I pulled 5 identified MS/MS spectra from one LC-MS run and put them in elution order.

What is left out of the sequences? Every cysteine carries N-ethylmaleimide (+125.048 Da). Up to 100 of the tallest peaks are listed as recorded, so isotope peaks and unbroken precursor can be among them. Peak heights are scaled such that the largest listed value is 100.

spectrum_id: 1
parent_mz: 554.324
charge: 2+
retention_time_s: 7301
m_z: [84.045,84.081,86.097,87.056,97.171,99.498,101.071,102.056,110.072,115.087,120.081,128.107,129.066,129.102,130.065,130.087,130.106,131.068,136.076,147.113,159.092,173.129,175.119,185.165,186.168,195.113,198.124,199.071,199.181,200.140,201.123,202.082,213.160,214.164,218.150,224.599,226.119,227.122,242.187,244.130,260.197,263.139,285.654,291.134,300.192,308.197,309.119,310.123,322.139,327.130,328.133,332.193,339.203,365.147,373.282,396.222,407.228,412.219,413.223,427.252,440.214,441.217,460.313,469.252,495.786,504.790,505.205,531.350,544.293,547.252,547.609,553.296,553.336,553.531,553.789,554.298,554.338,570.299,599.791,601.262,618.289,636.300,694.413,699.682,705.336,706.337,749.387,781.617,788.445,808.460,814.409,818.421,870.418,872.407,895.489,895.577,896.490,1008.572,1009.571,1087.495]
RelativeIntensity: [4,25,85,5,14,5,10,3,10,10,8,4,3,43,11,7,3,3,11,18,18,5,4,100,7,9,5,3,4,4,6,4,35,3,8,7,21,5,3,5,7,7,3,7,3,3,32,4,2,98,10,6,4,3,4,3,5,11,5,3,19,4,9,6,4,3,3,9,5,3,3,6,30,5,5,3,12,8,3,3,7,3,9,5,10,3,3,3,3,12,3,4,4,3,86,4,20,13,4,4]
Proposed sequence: VLSNYASIIK (confidence 99%)
Chemical formula: C51H86N12O15; Explained intensity: 50%; Taxon: Drosophila melanogaster; Residues whose order the peaks leave open: none
Peak annotations: 147.113 y1, 260.197 y2, 373.282 y3, 460.313 y4, 531.350 y5, 694.413 y6, 808.460 y7, 895.489 y8, 1008.572 y9, 504.790 y9++, 213.160 b2, 300.192 b3, 129.102 y1-H2O, 130.087 y1-NH3, 242.187 y2-H2O, 495.786 y9-H2O++, 396.222 b4-H2O, 185.165 a2, 173.129 int. LS-CO, 201.123 int. LS, 202.082 int. SN, 322.139 int. YAS, 365.147 int. SNY, 84.081 immonium K-NH3, 86.097 immonium L/I, 87.056 immonium N, 136.076 immonium Y, 130.106 y1-H2O iso1, 186.168 a2 iso1, 214.164 b2 iso1, 896.490 y8 iso1, 1009.571 y9 iso1

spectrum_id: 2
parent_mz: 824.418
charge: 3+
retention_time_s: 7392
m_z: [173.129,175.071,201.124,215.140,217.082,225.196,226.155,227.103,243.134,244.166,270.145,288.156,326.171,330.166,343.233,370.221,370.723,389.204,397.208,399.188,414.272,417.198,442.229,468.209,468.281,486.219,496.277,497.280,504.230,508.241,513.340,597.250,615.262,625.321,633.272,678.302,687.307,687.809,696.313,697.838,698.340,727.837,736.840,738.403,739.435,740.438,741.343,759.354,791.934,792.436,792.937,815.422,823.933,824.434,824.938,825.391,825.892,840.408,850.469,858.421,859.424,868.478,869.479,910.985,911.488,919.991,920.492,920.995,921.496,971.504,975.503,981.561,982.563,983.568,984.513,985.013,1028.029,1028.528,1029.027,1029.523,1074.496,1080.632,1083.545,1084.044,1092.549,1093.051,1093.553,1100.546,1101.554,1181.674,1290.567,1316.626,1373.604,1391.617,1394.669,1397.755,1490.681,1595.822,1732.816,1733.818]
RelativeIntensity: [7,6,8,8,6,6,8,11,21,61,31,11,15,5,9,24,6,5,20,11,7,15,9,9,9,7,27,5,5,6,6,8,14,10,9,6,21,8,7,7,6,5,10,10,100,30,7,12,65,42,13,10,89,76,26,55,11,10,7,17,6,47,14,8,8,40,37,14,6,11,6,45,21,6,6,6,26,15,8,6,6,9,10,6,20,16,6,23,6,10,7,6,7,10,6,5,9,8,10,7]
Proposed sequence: SSIESEPSEKSETVLEPEVAVPK (confidence 99%)
Chemical formula: C106H175N25O42; Explained intensity: 64%; Taxon: Drosophila melanogaster; Residues whose order the peaks leave open: P7-K10, S11-E12, P17-E18, P22-K23
Peak annotations: 244.166 y2, 343.233 y3, 414.272 y4, 513.340 y5, 739.435 y7, 370.221 y7++, 868.478 y8, 981.561 y9, 1080.632 y10, 1181.674 y11, 1397.755 y13, 919.991 y17++, 984.513 y18++, 1028.029 y19++, 1092.549 y20++, 175.071 b2, 288.156 b3, 417.198 b4, 504.230 b5, 633.272 b6, 1074.496 b10, 1290.567 b12, 1391.617 b13, 696.313 b13++, 1490.681 b14, 1732.816 b16, 226.155 y2-H2O, 850.469 y8-H2O, 910.985 y17-H2O++, 975.503 y18-H2O++, 1083.545 y20-H2O++, 270.145 b3-H2O, 399.188 b4-H2O, 486.219 b5-H2O, 615.262 b6-H2O, 1373.604 b13-H2O, 687.307 b13-H2O++, 736.840 b14-H2O++, 389.204 a4, 173.129 int. SI-CO, 201.124 int. SI, 215.140 int. IE-CO, 217.082 int. ES, 227.103 int. EP, 243.134 int. IE, 326.171 int. PEV, 330.166 int. SIE, 397.208 int. PEVA, 442.229 int. PSEK, 496.277 int. PEVAV, 370.723 y7++ iso1, 497.280 int. PEVAV iso1, 687.809 b13-H2O++ iso1, 740.438 y7 iso1, 869.479 y8 iso1, 911.488 y17-H2O++ iso1, 920.492 y17++ iso1, 920.995 y17++ iso2, 921.496 y17++ iso3, 982.563 y9 iso1, 983.568 y9 iso2, 985.013 y18++ iso1, 1028.528 y19++ iso1, 1029.027 y19++ iso2, 1029.523 y19++ iso3, 1084.044 y20-H2O++ iso1, 1093.051 y20++ iso1, 1093.553 y20++ iso2, 1733.818 b16 iso1

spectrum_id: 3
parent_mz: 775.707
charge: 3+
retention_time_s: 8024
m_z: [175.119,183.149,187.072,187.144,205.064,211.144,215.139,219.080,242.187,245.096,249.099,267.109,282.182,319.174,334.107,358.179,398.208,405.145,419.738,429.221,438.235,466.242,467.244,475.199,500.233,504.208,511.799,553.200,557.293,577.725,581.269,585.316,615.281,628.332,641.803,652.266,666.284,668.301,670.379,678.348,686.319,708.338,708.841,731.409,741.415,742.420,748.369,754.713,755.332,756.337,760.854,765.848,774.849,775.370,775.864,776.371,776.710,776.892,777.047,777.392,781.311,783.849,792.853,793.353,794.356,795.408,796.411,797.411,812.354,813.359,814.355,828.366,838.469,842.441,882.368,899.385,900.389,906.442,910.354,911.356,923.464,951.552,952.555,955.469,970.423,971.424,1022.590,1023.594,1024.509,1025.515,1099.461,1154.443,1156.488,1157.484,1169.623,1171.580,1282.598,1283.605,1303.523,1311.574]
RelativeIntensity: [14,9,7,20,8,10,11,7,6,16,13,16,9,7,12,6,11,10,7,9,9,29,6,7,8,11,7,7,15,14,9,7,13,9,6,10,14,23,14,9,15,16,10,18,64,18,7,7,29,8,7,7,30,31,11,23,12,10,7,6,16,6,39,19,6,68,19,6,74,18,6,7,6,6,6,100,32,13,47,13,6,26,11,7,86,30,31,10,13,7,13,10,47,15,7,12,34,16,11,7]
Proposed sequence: LKAEDLAPLAM(ox)GEASGSSDFGSR (confidence 99%)
Chemical formula: C97H157N27O37S; Explained intensity: 58%; Residues whose order the peaks leave open: L1-K2, A3-D5, G21-S22
Peak annotations: 175.119 y1, 319.174 y3, 466.242 y4, 581.269 y5, 668.301 y6, 755.332 y7, 812.354 y8, 899.385 y9, 970.423 y10, 1099.461 y11, 1156.488 y12, 1303.523 y13, 652.266 y13++, 792.853 y16++, 828.366 y17++, 242.187 b2, 557.293 b5, 670.379 b6, 741.415 b7, 838.469 b8, 419.738 b8++, 951.552 b9, 1022.590 b10, 511.799 b10++, 1169.623 b11, 585.316 b11++, 678.348 b13++, 882.368 y9-NH3, 760.854 y16-CH4SO++, 783.849 y16-H2O++, 183.149 int. PL-CO, 187.072 int. GE, 205.064 int. M(ox)G, 211.144 int. PL, 219.080 int. AM(ox), 282.182 int. LAP, 334.107 int. M(ox)GE, 405.145 int. AM(ox)GE, 615.281 int. PLAM(ox)GE, 467.244 y4 iso1, 742.420 b7 iso1, 756.337 y7 iso1, 793.353 y16++ iso1, 813.359 y8 iso1, 814.355 y8 iso2, 900.389 y9 iso1, 952.555 b9 iso1, 971.424 y10 iso1, 1023.594 b10 iso1, 1157.484 y12 iso1

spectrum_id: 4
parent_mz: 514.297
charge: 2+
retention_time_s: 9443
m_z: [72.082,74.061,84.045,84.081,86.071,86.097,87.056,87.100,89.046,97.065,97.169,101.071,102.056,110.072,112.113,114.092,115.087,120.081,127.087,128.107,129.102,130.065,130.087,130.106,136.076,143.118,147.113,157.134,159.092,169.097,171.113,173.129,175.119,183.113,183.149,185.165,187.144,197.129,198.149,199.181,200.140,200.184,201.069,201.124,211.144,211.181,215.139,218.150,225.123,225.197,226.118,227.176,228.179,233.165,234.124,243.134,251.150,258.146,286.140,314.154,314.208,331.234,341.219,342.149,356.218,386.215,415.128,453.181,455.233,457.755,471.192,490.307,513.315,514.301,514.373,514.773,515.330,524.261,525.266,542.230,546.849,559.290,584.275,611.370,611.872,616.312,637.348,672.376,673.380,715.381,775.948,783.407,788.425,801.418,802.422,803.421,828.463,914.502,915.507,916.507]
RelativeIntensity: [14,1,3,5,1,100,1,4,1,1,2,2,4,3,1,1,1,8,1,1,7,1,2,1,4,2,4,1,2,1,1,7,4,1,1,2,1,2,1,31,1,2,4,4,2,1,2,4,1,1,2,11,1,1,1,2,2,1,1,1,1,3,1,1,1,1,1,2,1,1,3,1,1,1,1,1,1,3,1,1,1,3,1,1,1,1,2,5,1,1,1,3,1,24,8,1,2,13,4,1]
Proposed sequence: ILELCIAK (confidence 99%)
Chemical formula: C47H82N10O13S; Explained intensity: 71%; Taxon: Drosophila melanogaster; Residues whose order the peaks leave open: none
Peak annotations: 147.113 y1, 218.150 y2, 331.234 y3, 559.290 y4, 672.376 y5, 801.418 y6, 914.502 y7, 457.755 y7++, 227.176 b2, 356.218 b3, 129.102 y1-H2O, 130.087 y1-NH3, 200.140 y2-H2O, 201.124 y2-NH3, 314.208 y3-NH3, 783.407 y6-H2O, 199.181 a2, 215.139 int. LE-CO, 225.123 int. LE-H2O, 243.134 int. LE, 314.154 int. LC-CO, 342.149 int. LC, 453.181 int. ELC-H2O, 455.233 int. LCI, 471.192 int. ELC, 584.275 int. LELC, 84.045 immonium E-H2O, 84.081 immonium K-NH3, 86.097 immonium L/I, 102.056 immonium E, 87.100 immonium L/I iso1, 130.106 y1-H2O iso1, 200.184 a2 iso1, 228.179 b2 iso1, 673.380 y5 iso1, 802.422 y6 iso1, 803.421 y6 iso2, 915.507 y7 iso1, 916.507 y7 iso2

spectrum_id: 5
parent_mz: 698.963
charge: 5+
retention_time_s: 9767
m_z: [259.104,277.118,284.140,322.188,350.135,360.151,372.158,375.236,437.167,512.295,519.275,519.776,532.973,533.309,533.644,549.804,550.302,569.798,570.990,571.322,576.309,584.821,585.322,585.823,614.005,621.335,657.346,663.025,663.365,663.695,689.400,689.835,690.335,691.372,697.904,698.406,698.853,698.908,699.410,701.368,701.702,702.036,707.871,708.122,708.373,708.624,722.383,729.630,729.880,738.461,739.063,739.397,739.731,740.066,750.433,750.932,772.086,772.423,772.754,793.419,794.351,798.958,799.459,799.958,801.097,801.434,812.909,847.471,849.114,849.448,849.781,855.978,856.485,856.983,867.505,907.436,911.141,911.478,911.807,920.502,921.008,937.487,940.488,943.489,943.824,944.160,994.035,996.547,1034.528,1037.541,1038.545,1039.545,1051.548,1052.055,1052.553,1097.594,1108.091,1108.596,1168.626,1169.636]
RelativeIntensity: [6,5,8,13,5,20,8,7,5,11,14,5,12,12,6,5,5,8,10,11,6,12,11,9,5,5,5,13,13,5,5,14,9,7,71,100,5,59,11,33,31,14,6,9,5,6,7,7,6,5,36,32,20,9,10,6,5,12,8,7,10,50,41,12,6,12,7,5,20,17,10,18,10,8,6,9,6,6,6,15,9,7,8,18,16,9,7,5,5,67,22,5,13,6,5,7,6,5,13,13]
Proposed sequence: LLYGESPWGSSVIDFENPPNKPRPSGHVIAAR (confidence 99%)
Chemical formula: C158H240N44O46; Explained intensity: 50%; Residues whose order the peaks leave open: L1-Y3, G4-S6, G9-S10, P19-R32
Peak annotations: 750.433 y14++, 798.958 y15++, 532.973 y15+++, 855.978 y16++, 570.990 y16+++, 920.502 y17++, 614.005 y17+++, 994.035 y18++, 663.025 y18+++, 1051.548 y19++, 701.368 y19+++, 1108.091 y20++, 739.063 y20+++, 772.086 y21+++, 801.097 y22+++, 849.114 y24+++, 911.141 y25+++, 943.489 y26+++, 1034.528 y29+++, 847.471 y16-NH3++, 277.118 int. FE, 284.140 int. PW, 350.135 int. YGE, 437.167 int. YGES, 533.309 y15+++ iso1, 533.644 y15+++ iso2, 571.322 y16+++ iso1, 663.365 y18+++ iso1, 663.695 y18+++ iso2, 701.702 y19+++ iso1, 702.036 y19+++ iso2, 739.397 y20+++ iso1, 739.731 y20+++ iso2, 740.066 y20+++ iso3, 750.932 y14++ iso1, 772.423 y21+++ iso1, 772.754 y21+++ iso2, 799.459 y15++ iso1, 799.958 y15++ iso2, 801.434 y22+++ iso1, 849.448 y24+++ iso1, 849.781 y24+++ iso2, 856.485 y16++ iso1, 856.983 y16++ iso2, 911.478 y25+++ iso1, 911.807 y25+++ iso2, 921.008 y17++ iso1, 943.824 y26+++ iso1, 944.160 y26+++ iso2, 1052.055 y19++ iso1, 1052.553 y19++ iso2, 1108.596 y20++ iso1

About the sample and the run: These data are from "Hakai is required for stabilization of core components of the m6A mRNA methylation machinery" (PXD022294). Origin (species): Drosophila melanogaster. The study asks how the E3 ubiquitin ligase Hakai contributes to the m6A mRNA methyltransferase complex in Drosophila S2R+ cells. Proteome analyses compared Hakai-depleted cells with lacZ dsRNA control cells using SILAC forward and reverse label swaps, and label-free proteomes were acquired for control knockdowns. Sample conditions: strain: S2R+; material: cells; genotype: control knockdown (lacZ dsRNA). The digest was prepared with trypsin. Mass spectrometer: Q Exactive Plus. Fragmentation method: HCD.